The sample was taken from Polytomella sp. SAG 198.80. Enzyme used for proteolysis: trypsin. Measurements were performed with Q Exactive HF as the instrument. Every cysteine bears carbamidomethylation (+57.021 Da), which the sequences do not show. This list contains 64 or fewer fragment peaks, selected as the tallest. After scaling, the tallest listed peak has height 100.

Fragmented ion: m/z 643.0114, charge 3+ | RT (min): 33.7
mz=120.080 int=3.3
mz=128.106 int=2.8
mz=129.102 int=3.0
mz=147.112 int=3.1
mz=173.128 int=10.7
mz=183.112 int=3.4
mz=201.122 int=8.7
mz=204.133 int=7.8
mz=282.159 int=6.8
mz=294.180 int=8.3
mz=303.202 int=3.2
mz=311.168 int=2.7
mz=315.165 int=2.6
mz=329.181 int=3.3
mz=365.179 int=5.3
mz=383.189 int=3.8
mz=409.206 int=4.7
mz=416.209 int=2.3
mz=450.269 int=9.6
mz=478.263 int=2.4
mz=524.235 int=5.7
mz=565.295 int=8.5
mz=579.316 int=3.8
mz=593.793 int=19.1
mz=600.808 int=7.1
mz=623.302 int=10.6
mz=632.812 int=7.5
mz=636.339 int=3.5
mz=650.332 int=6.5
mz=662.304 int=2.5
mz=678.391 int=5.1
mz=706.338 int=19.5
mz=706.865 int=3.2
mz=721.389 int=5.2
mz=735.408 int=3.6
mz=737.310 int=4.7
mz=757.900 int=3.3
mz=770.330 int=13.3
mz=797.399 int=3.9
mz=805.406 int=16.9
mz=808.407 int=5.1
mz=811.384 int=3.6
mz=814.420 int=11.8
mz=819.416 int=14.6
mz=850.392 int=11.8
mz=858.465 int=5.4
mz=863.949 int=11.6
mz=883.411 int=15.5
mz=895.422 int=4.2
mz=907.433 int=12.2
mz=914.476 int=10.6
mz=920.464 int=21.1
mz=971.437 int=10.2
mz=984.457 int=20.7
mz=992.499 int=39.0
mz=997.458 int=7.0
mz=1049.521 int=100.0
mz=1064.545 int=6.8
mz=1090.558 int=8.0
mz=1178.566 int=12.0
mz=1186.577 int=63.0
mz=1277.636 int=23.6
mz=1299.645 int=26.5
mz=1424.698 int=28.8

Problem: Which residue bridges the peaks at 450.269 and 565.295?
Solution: A gap of 115.026 fits aspartate (D), residue mass 115.027.

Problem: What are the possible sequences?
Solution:
* VTVNTILHGPSSGVDFVGK [near certain]

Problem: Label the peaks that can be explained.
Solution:
147.11 y1
204.13 y2
303.20 y3
450.27 y4
565.30 y5
721.39 y7
808.41 y8
992.50 y10
1049.52 y11
1186.58 y12
593.79 y12^2
650.33 y13^2
814.42 y16^2
863.95 y17^2
914.48 y18^2
201.12 b2
129.10 y1-H2O
183.11 b2-H2O
173.13 a2
311.17 int(NTI-H2O)
315.17 int(TVN)
329.18 int(NTI)
416.21 int(TVNT)
120.08 immonium F